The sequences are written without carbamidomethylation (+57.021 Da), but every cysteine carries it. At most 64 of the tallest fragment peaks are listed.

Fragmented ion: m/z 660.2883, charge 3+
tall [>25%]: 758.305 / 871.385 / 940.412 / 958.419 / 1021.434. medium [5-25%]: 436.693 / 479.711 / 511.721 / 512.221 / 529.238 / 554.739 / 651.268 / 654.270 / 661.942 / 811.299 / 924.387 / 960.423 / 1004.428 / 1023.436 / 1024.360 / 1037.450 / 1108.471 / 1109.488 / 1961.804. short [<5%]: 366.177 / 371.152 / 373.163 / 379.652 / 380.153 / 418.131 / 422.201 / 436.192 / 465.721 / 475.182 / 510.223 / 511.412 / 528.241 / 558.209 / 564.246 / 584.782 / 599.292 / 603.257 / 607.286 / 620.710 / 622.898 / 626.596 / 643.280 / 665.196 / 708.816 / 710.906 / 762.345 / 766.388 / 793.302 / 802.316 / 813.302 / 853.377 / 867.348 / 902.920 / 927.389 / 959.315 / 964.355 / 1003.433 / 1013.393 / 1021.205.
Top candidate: DHLYNDISPLCSCQEK (secure, 99%)
Calculated monoisotopic mass: 1977.8561 Da
Precursor error: -6.6 ppm
Bond coverage: 10 of 15
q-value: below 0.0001
Order not fixed by the main ion series: D1-L3, C13-K16
Peak annotations:
ion	m/z
b3+	366.18
b6++	379.65
b7++	436.19
b8++	479.71
b9++	528.24
b4+	529.24
y9++	554.74
y4+	564.25
b10++	584.78
b5+	643.28
y5+	651.27
b6+	758.31
y6-H2O+	793.30
y6+	811.30
b7-H2O+	853.38
b7+	871.39
y7+	924.39
b8-H2O+	940.41
b8+	958.42
y8-H2O+	1003.43
y8+	1021.43
b9-H2O+	1037.45
y9+	1108.47

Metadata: Origin (species): Periconia digitata. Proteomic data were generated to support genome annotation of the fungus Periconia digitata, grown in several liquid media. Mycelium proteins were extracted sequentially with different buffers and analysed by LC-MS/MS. Recorded for this sample: strain: Y3 (CNCM I-4278); material: mycelium. Digestion of the proteins employed trypsin. Which instrument? timsTOF Pro.